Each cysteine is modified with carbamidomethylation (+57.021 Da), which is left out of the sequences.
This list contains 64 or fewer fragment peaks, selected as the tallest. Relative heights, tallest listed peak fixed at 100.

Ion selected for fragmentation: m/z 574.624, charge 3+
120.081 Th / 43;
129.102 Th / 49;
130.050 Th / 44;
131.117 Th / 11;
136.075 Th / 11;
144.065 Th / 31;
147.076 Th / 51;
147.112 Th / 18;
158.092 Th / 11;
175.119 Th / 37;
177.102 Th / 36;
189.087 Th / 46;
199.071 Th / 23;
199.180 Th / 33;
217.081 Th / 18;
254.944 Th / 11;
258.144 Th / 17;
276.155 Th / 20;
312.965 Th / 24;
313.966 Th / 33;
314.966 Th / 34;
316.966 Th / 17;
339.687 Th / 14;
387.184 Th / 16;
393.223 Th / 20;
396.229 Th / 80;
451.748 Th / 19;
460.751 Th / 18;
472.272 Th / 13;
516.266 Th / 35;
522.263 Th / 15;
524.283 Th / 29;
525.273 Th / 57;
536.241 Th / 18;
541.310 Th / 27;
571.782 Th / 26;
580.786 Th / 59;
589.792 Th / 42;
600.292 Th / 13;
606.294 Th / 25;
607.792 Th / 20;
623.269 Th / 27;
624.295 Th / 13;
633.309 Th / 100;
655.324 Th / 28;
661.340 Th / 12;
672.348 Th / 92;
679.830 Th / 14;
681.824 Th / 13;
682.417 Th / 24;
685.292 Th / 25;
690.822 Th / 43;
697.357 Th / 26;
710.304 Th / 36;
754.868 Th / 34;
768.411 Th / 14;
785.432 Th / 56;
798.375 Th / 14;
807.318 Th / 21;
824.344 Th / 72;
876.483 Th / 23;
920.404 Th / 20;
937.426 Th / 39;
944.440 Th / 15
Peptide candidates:
  KLQGNMLLNSSMEEK	0.99
Mods: none
Molecular formula: C71H124N20O25S2
Share of listed intensity explained: 32%
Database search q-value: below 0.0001
Precursor neutral mass: 1720.850 Da
Fragment ions: y1 (147.112) | y2 (276.155) | y4 (536.241) | y5 (623.269) | y6 (710.304) | y7 (824.344) | y8 (937.426) | b5 (541.310) | b6 (672.348) | b7 (785.432) | b7^2 (393.223) | y1-H2O (129.102) | y2-H2O (258.144) | y3-H2O (387.184) | y7-NH3 (807.318) | y8-NH3 (920.404) | b5-NH3 (524.283) | b6-NH3 (655.324) | b7-NH3 (768.411)

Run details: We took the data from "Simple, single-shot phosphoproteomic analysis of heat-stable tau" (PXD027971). The study covers Macaca mulatta and Rattus norvegicus. Experimental condition: material: dorsolateral prefrontal cortex; time: 28.6 years of age; age group: aged; extract: heat-stable fraction, total lysate (unenriched). Peptides were generated by digestion with trypsin. Spectra from Q Exactive.